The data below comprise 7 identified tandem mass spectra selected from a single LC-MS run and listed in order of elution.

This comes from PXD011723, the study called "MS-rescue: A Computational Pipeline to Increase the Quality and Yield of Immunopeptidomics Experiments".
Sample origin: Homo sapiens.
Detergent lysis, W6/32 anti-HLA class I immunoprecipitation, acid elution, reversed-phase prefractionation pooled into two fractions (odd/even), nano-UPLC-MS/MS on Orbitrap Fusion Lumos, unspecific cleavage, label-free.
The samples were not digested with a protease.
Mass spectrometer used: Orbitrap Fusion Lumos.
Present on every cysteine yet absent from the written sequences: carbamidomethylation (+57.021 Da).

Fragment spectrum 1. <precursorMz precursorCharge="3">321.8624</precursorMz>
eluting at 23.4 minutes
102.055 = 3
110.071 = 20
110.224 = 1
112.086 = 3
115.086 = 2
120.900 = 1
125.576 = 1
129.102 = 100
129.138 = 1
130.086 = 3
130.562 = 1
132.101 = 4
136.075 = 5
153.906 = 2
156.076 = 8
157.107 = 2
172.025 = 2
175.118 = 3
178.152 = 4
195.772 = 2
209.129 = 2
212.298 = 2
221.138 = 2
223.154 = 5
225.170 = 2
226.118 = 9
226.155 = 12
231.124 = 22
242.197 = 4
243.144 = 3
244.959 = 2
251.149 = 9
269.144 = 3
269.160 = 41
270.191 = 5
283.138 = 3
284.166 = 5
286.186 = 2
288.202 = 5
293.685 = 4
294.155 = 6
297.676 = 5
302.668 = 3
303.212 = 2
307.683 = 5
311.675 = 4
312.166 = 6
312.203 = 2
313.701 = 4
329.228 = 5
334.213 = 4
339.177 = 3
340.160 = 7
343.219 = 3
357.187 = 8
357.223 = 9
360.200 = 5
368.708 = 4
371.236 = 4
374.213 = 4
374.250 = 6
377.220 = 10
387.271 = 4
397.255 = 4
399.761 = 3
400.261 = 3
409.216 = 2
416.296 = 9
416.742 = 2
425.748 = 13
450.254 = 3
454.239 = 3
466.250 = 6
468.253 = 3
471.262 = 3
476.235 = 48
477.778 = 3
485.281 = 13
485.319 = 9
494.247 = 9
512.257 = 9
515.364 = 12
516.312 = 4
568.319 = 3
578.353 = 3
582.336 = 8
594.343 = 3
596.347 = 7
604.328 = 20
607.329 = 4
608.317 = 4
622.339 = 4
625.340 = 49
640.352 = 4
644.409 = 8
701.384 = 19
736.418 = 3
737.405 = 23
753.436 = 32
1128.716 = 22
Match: LPKGGNKHL - 99%
Modified residues: none
Formula: C43H74N14O11
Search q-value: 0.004
Species: Homo sapiens
Peak labels: 625.340 is y6 | 269.160 is y2 | 753.436 is y7 | 110.071 is immonium H | 425.748 is y8^2+ | 377.220 is y7^2+ | 251.149 is y2-H2O | 357.187 is internal KGGN | 582.336 is internal PKGGNK | 284.166 is b6^2+ | 368.708 is y7-NH3^2+ | 397.255 is y3 | 132.101 is y1 | 608.317 is y6-NH3 | 243.144 is internal KGG | 454.239 is internal PKGGN | 568.319 is y5 | 416.742 is b8^2+

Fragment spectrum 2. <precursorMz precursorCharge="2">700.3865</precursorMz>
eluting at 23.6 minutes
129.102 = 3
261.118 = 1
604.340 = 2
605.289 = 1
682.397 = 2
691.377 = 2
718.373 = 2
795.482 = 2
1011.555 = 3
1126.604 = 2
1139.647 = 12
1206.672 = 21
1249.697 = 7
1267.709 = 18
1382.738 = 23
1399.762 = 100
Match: RSNPKVLSEKQN - 90%
Modified residues: none
Formula: C58H102N20O20
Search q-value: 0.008
Species: Homo sapiens
Peak labels: 1399.762 is prec | 1267.709 is b11 | 1139.647 is b10 | 1249.697 is b11-H2O | 1011.555 is b9 | 691.377 is prec-H2O^2+ | 795.482 is b7 | 682.397 is b6 | 718.373 is y6 | 605.289 is y5 | 261.118 is y2

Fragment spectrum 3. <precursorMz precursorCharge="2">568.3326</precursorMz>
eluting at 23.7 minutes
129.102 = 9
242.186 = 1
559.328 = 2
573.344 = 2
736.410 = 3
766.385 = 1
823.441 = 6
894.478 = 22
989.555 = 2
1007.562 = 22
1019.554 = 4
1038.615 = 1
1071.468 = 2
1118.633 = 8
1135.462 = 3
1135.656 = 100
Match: KLASYQAARK - 99%
Modified residues: none
Formula: C50H86N16O14
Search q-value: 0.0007
Species: Homo sapiens
Peak labels: 1135.656 is prec | 1007.562 is y9 | 894.478 is y8 | 129.102 is y1-H2O | 823.441 is y7 | 736.410 is y6 | 989.555 is b9 | 559.328 is prec-H2O^2+ | 573.344 is y5 | 242.186 is b2

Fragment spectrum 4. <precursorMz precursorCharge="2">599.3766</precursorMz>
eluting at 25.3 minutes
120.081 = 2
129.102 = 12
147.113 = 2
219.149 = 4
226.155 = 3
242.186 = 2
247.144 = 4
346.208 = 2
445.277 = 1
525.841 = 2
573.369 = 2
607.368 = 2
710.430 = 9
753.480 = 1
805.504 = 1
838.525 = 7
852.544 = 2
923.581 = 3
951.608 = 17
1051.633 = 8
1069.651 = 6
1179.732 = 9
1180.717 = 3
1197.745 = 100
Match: FVLKHKVAQK - 99%
Modified residues: none
Formula: C57H96N16O12
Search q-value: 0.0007
Species: Homo sapiens
Peak labels: 1197.745 is prec | 951.608 is y8 | 129.102 is y1-H2O | 710.430 is y6 | 1051.633 is b9 | 838.525 is y7 | 247.144 is b2 | 219.149 is a2 | 923.581 is b8 | 573.369 is y5 | 346.208 is y3 | 607.368 is b5-H2O | 852.544 is b7 | 525.841 is y9^2+ | 120.081 is immonium F | 147.113 is y1 | 445.277 is y4 | 753.480 is b6

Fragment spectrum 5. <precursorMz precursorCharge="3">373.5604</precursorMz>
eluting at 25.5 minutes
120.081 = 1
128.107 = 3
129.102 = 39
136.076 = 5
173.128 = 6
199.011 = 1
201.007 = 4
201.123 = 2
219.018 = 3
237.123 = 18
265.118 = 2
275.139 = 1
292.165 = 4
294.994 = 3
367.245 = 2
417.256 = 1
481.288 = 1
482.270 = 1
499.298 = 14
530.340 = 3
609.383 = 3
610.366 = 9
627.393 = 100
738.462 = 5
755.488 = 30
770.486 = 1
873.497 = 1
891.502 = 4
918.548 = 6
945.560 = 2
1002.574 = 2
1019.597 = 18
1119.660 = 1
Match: VTYKPLRNK - 99%
Modified residues: none
Formula: C51H87N15O13
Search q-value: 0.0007
Species: Homo sapiens
Peak labels: 627.393 is y5 | 129.102 is y1-H2O | 755.488 is y6 | 237.123 is internal TY-CO | 1019.597 is y8 | 610.366 is y5-NH3 | 918.548 is y7 | 173.128 is a2 | 136.076 is immonium Y | 738.462 is y6-NH3 | 292.165 is internal YK | 530.340 is y4 | 201.123 is b2 | 367.245 is internal PLR | 265.118 is internal TY | 1002.574 is y8-NH3 | 417.256 is y3 | 481.288 is internal PLRN

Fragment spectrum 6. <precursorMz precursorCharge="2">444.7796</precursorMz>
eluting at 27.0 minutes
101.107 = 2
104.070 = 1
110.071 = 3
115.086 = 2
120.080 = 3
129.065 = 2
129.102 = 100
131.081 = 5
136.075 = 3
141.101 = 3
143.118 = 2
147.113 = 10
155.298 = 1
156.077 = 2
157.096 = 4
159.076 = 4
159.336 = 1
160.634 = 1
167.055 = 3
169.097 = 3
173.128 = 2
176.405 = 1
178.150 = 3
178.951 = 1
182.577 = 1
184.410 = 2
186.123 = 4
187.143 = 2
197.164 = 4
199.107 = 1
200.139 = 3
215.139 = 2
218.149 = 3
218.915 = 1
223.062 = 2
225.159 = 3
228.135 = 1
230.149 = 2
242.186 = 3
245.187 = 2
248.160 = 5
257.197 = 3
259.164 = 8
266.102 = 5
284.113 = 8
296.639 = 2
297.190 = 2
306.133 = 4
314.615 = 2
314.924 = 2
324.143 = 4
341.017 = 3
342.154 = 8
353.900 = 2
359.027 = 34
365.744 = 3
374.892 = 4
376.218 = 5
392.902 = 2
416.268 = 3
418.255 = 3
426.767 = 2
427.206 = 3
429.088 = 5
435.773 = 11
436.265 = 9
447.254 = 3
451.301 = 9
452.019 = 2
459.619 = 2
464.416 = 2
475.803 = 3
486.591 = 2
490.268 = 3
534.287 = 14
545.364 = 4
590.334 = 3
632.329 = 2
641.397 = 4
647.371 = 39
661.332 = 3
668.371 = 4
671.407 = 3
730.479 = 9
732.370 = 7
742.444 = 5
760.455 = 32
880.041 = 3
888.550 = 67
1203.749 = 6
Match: KLLSAGATK - 99%
Modified residues: none
Formula: C39H73N11O12
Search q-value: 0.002
Species: Homo sapiens
Peak labels: 129.102 is y1-H2O | 888.550 is prec | 647.371 is y7 | 760.455 is y8 | 534.287 is y6 | 435.773 is prec-H2O^2+ | 147.113 is y1 | 436.265 is prec-NH3^2+ | 376.218 is y4 | 742.444 is b8 | 248.160 is y2 | 641.397 is b7 | 242.186 is b2 | 447.254 is y5 | 225.159 is b2-NH3 | 101.107 is a1 | 230.149 is y2-H2O

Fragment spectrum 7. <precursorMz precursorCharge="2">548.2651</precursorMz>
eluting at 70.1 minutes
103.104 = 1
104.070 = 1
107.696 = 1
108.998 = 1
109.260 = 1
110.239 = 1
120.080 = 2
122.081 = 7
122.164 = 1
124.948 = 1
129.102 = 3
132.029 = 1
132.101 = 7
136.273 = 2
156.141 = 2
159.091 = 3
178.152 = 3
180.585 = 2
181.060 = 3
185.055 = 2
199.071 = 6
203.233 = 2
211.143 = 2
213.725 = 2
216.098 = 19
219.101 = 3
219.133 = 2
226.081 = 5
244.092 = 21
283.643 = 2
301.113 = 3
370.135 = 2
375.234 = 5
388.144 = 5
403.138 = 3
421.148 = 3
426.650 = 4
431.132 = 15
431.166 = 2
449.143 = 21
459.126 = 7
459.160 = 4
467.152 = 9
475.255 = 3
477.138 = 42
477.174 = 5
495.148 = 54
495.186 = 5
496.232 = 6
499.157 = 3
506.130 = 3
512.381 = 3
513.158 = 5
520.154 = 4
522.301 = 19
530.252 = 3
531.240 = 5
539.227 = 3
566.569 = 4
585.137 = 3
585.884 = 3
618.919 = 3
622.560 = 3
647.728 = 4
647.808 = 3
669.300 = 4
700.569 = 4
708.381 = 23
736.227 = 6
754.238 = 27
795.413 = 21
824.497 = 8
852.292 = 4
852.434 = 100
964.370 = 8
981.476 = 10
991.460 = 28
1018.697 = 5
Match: NEGSWFRSL - 99%
Modified residues: none
Formula: C49H70N14O15
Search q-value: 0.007
Species: Homo sapiens
Peak labels: 852.434 is y7 | 708.381 is y5 | 795.413 is y6 | 244.092 is b2 | 216.098 is a2 | 522.301 is y4 | 981.476 is y8 | 132.101 is y1 | 226.081 is b2-H2O | 375.234 is y3 | 388.144 is b4 | 301.113 is b3 | 159.091 is immonium W | 370.135 is b4-H2O | 219.133 is y2 | 120.080 is immonium F